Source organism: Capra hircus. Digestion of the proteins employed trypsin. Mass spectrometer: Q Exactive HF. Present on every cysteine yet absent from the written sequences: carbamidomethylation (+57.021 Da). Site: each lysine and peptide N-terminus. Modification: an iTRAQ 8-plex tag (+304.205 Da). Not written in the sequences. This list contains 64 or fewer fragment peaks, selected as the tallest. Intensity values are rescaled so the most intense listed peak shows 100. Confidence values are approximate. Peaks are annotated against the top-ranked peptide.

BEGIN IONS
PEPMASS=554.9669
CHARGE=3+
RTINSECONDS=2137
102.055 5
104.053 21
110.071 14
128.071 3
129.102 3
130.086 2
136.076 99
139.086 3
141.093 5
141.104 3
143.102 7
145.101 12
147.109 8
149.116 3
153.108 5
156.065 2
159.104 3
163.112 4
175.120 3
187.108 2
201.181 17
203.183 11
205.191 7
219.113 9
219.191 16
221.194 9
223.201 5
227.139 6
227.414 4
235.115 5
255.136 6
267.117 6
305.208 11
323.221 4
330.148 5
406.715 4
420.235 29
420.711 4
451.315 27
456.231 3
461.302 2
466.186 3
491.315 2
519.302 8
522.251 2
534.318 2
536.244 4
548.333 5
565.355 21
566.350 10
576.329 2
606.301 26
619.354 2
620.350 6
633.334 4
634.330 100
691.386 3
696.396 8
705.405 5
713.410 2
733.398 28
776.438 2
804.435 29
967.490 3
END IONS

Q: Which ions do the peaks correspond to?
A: b3 (634.330), imm Y (136.076), b5 (804.435), b1 (420.235), b4 (733.398), y1 (451.315), y2 (565.355), imm M (104.053), whole tag (305.208), y3 (696.396), b2 (519.302), y2-NH3 (548.333), a4 (705.405), b6 (967.490), a5 (776.438)

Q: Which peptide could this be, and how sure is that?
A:
#1 DVDVAYMNK (confidence 99%)

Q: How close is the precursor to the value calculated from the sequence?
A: Calculation gives m/z 554.9709, hence an error of -7.2 ppm.

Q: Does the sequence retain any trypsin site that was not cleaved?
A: Missed sites: 0.